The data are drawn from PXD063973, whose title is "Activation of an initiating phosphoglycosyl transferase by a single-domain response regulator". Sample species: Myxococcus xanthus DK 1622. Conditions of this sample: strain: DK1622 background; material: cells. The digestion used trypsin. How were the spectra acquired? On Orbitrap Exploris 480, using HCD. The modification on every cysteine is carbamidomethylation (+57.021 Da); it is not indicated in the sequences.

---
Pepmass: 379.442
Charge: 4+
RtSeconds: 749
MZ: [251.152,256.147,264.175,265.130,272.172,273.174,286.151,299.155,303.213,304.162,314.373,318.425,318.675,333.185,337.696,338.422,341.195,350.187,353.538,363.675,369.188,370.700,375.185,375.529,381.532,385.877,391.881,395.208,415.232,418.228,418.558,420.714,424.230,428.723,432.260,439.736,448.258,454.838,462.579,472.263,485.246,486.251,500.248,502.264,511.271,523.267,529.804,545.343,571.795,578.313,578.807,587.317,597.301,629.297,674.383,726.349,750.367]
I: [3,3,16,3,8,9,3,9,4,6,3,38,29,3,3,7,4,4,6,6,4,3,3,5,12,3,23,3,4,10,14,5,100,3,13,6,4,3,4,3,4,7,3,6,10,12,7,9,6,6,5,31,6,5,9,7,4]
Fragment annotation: y2 = 303.213 | y3 = 432.260 | y4 = 545.343 | y4++ = 273.174 | y5 = 674.383 | y5++ = 337.696 | y8++ = 529.804 | y8+++ = 353.538 | y9++ = 587.317 | y9+++ = 391.881 | y10+++ = 424.230 | y10++++ = 318.425 | y11+++ = 462.579 | y3-NH3 = 415.232 | y9-H2O++ = 578.313 | y9-NH3++ = 578.807 | precursor-NH3++++ = 375.185 | int(ER) = 286.151 | int(PDR) = 369.188 | int(DRVE) = 500.248 | int(PDRVE) = 597.301 | int(PDRVEE) = 726.349 | y10++++ iso1 = 318.675
Match: EDPDRVEELERK (99%)
Chemical formula: C62H103N19O25
Monoisotopic mass: 1513.7372 Da
Share of listed intensity explained: 62%
Backbone bonds with an ion: 8 of 11
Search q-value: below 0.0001
Protein: General secretion protein E N-terminal domain protein (MXAN_6863, Q1CX93)
Measured neutral mass: 1513.739 Da